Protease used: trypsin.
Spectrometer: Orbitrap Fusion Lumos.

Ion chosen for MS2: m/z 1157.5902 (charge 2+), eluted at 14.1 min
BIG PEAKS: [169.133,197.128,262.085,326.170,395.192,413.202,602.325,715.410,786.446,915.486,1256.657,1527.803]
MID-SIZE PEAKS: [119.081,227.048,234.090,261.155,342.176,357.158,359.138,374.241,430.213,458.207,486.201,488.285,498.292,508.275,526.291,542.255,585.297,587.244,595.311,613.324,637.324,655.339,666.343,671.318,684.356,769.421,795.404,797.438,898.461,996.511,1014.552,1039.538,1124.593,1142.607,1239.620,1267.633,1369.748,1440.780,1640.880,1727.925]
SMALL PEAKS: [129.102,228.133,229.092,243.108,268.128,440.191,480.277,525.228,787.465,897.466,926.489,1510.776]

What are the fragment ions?
261.16 = y(2) +NK, 374.24 = y(3) +L, 488.29 = y(4) +N, 602.33 = y(5) +N, 715.41 = y(6) +L, 786.45 = y(7) +A, 915.49 = y(8) +E, 1014.55 = y(9) +V, 1142.61 = y(10) +Q, 1256.66 = y(11) +N, 1369.75 = y(12) +I, 1440.78 = y(13) +A, 1527.80 = y(14) +S, 1640.88 = y(15) +L, 1727.93 = y(16) +S, 262.09 = b(2) +TC(cam), 359.14 = b(3) +P, 458.21 = b(4) +V, 587.24 = b(5) +E, 129.10 = y(1)-H2O, 585.30 = y(5)-NH3, 769.42 = y(7)-NH3, 897.47 = y(8)-H2O, 898.46 = y(8)-NH3, 1124.59 = y(10)-H2O, 1239.62 = y(11)-NH3, 1510.78 = y(14)-NH3, 440.19 = b(4)-H2O, 234.09 = a(2), 430.21 = a(4), 169.13 = internal PV-CO, 197.13 = internal PV, 228.13 = internal IN, 229.09 = internal NN, 243.11 = internal NQ, 326.17 = internal PVE, 342.18 = internal NQV, 357.16 = internal C(cam)PV, 413.20 = internal PVES, 486.20 = internal C(cam)PVE

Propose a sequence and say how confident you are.
TC(cam)PVESLSAINQVEALNNLNK [very strong, 99%]

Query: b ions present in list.
b2, b3, b4 and b5.

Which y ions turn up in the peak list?
y2, y3, y4, y5, y6, y7, y8, y9, y10, y11, y12, y13, y14, y15 and y16.

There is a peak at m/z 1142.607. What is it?
The signal at m/z 1142.607 is annotated y(10): the last 10 residues (QVEALNNLNK), charge 1+.